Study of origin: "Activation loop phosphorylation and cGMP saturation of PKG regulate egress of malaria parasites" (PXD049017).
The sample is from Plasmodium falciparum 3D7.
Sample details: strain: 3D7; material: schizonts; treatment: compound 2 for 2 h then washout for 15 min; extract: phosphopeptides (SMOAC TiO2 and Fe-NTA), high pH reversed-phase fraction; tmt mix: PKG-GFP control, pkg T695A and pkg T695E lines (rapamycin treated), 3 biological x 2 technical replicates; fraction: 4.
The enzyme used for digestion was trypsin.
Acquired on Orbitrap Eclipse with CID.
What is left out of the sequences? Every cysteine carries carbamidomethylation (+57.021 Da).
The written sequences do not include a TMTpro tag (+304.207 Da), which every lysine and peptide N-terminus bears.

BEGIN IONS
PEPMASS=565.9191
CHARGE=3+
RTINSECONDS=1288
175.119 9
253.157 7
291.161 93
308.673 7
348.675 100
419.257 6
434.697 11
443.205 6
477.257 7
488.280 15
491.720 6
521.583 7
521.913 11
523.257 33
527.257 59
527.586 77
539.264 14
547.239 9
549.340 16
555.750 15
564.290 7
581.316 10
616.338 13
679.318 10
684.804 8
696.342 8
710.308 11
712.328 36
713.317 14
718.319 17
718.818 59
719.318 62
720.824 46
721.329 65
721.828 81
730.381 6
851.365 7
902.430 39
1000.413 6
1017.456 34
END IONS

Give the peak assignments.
{"y1": 175.119, "y4": 581.316, "y4²⁺": 291.161, "y5": 696.342, "y5²⁺": 348.675, "y7²⁺": 434.697, "y8²⁺": 491.720, "y9²⁺": 555.750, "b2": 419.257, "b7": 1000.413, "y3-NH3": 477.257, "y4-NH3": 564.290, "y5-NH3": 679.318, "y7-NH3": 851.365, "y9-NH3²⁺": 547.239, "b3-H3PO4": 488.280, "b4-H3PO4": 616.338, "b5-H3PO4": 730.381, "b7-H3PO4": 902.430, "b8-H3PO4": 1017.456, "b11-H3PO4²⁺": 712.328}

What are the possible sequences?
GGS[+79.9663]QNGDDSYRR 0.99